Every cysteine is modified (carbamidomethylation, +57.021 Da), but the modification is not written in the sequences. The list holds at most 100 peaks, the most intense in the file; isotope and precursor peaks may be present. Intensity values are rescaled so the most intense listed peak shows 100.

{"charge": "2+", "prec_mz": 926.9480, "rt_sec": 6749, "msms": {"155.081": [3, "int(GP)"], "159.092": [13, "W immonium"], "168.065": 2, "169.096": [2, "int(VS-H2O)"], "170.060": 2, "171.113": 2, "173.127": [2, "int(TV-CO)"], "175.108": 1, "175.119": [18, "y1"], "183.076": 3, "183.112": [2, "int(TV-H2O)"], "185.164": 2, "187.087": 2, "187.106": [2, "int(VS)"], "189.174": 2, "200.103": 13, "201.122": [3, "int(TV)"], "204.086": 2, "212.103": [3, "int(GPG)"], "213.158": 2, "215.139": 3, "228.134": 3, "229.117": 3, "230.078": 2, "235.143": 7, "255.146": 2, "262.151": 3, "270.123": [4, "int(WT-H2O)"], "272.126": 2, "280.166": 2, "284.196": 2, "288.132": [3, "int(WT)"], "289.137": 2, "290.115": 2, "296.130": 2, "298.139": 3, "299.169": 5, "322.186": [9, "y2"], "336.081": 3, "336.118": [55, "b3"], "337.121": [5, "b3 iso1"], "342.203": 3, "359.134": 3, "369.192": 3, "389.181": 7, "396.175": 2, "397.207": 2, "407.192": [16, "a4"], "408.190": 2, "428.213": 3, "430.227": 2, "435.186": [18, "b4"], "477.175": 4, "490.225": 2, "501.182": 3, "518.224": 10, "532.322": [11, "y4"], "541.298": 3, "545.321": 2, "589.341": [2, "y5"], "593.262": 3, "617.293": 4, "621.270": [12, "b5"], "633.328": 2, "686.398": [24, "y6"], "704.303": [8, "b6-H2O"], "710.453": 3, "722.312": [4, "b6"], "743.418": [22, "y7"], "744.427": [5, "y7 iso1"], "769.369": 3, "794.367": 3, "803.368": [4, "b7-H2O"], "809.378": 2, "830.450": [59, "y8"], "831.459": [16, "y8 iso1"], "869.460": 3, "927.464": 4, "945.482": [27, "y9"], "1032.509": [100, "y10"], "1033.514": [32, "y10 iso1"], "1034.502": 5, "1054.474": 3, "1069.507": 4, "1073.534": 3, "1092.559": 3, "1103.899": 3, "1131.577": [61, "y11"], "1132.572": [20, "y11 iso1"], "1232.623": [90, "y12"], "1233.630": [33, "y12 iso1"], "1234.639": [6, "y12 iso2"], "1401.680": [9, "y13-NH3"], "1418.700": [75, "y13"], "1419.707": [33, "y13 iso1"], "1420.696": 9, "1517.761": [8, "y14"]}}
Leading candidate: GDYVWTVSDSGPGPLFR
Chance of being right: 99%
Modifications: none | Formula: C85H121N21O26 | Source protein: Matrix metalloproteinase-19 (MMP19, Q99542) | Position in protein: 309-325 | Protein's organism: Homo sapiens

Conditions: Derived from Homo sapiens. The sample: material: monocyte culture supernatant (secretome); method: SDS-PAGE in-gel digest, nanoLC-MS/MS Q Exactive HCD, label-free. Proteins were digested with trypsin. Precursor fragmentation: HCD.